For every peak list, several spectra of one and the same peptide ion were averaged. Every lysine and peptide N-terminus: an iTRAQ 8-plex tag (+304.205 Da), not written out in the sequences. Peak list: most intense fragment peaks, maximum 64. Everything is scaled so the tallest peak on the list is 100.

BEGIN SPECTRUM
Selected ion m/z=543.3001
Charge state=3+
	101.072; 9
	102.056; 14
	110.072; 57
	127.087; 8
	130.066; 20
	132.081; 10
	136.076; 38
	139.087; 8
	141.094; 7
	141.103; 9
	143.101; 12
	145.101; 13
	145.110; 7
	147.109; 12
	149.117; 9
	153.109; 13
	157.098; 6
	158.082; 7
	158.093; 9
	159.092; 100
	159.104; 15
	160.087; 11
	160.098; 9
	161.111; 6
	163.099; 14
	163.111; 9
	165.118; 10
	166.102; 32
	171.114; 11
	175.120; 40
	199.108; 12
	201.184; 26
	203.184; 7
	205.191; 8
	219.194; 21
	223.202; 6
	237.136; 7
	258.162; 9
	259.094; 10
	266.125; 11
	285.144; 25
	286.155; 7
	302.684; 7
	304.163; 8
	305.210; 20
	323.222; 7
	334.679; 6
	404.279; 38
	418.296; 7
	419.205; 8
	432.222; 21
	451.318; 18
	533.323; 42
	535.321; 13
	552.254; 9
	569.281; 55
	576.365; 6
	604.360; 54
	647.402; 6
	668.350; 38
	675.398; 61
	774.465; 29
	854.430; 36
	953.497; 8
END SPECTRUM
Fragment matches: 175.120 (y1 +R), 304.163 (y2 +E), 432.222 (y3 +Q), 569.281 (y4 +H), 285.144 (y4^2+), 668.350 (y5 +V), 334.679 (y5^2+), 854.430 (y6 +W), 953.497 (y7 +V), 404.279 (b1 +V), 533.323 (b2 +E), 604.360 (b3 +A), 675.398 (b4 +A), 774.465 (b5 +V), 158.093 (y1-17), 286.155 (y2-18), 552.254 (y4-17), 419.205 (y6-17^2+), 576.365 (a3), 647.402 (a4), 171.114 (int AV), 237.136 (int VH), 266.125 (int HQ), 101.072 (Q immonium), 102.056 (E immonium), 110.072 (H immonium), 159.092 (W immonium), 305.210 (tag ion), 160.098 (W immonium 13C)
Top candidate: VEAAVWVHQER (prob. 99%)
Mods: only the fixed ones
Molecular formula: C66[13C]7H114N21[15N]O20
Calculated monoisotopic mass: 1626.8785 Da
Intensity explained: 63%
Source protein: Nitrate/nitrite response regulator protein NarL (narL, P0AF28)
Protein positions: 204-214
Protein's organism: Escherichia coli

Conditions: The sample is from Escherichia coli. How were the ions fragmented? By HCD.